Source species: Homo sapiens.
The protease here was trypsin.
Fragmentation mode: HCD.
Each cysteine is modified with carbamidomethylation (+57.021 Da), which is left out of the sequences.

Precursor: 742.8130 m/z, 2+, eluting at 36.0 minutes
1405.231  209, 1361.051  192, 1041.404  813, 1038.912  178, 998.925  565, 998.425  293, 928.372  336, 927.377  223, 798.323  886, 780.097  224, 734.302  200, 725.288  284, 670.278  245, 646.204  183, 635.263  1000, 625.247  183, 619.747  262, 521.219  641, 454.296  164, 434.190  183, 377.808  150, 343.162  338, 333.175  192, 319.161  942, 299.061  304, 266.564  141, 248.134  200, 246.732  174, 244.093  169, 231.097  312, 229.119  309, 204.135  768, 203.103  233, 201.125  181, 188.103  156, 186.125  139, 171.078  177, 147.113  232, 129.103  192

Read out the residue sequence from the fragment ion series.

Taking the precursor at m/z 742.8130 with its charge of 2+, we get a neutral mass of 1483.611 Da.

y series, read from the C-terminus, beginning at water plus a proton (19.018):
y1 147.113: +128.095 = K
y2 204.135: +57.022 = G
y3 319.161: +115.026 = D
y4 434.190: +115.029 = a gap consistent with D
y5 521.219: +87.029 = S
y6 635.263: +114.044 = N
y7 798.323: +163.060 = Y
y8 927.377: +129.054 = E
y9 1041.404: +114.027 = N
Interval from the last y ion to the full peptide (MH+): 443.21 = an unread stretch

b ions in order from the N-terminus, measured from a proton (1.007):
b2 229.119: +228.112 = possibly D + L/I, or E + V, or M + P (order not shown)
b3 343.162: +114.043 = N

Between the cleavages of b 343.162 and y 1041.404, by the precursor mass: 101.06 = T

These singly charged ions give only part of the sequence: [228.112 Da]NTNEYNS[115.029 Da]DGK.

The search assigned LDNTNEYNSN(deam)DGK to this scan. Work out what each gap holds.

228.112: LD, 228.111 by calculation
115.029: N(deam), 115.027 by calculation
Whole peptide: calculated 1483.606 Da, measured 1483.611.

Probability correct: 99%
Fragment ions: 147.113 is y1 +K, 204.135 is y2 +G, 319.161 is y3 +D, 434.190 is y4 +N(deam), 521.219 is y5 +S, 635.263 is y6 +N, 798.323 is y7 +Y, 927.377 is y8 +E, 1041.404 is y9 +N, 229.119 is b2 +LD, 343.162 is b3 +N, 129.103 is y1-H2O, 186.125 is y2-H2O, 619.747 is y11-H2O²⁺, 670.278 is b6-NH3, 201.125 is a2, 734.302 is precursor-NH3²⁺, 244.093 is internal NE